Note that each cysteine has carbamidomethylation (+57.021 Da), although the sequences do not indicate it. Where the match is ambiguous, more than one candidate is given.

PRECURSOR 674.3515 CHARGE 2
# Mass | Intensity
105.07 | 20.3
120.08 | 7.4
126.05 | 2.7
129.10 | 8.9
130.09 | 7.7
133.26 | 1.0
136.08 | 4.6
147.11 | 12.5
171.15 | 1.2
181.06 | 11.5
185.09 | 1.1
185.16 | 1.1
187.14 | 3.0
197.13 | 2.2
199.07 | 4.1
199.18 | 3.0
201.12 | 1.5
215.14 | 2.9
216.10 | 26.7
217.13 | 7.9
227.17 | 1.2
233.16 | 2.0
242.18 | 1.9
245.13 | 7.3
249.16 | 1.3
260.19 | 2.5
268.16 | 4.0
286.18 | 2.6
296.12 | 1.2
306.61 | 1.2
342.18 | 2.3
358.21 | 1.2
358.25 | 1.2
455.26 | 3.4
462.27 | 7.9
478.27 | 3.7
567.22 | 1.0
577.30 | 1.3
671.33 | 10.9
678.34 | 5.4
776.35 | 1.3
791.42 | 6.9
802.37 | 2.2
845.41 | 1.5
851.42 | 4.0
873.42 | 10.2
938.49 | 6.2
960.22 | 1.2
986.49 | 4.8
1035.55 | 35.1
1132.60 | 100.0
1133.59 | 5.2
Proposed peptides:
1. SQPPFLTDMAIK [99%]
PTMs: none
Theoretical neutral mass: 1346.6904 Da
Precursor mass error: -1.5 ppm
Intensity explained: 74%
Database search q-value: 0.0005
Neutral mass: 1346.688 Da
Order not shown by the fragments: S1-Q2, M9-A10
What each peak is:
  147.11 y1
  260.19 y2
  462.27 y4
  577.30 y5
  678.34 y6
  791.42 y7
  938.49 y8
  1035.55 y9
  1132.60 y10
  216.10 b2
  129.10 y1-H2O
  130.09 y1-NH3
  242.18 y2-H2O
  199.07 b2-NH3
  296.12 b3-NH3
  187.14 int. LT-CO
  197.13 int. LT-H2O
  215.14 int. LT
  217.13 int. PF-CO
  245.13 int. PF
  342.18 int. PPF
  455.26 int. PPFL
  671.33 int. PPFLTD
  120.08 imm. F

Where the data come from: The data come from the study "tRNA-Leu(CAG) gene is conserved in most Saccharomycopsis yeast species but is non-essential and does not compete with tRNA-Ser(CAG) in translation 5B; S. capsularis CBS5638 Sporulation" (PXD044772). The sample was obtained from Saccharomycopsis capsularis. Sample conditions: strain: CBS5638; material: cells; treatment: sporulation; time: 24 days; medium: YM agar. For digestion, trypsin was used. Data were collected on Q Exactive. Processing: isotope clusters collapsed and converted to charge 1; other peaks left as measured.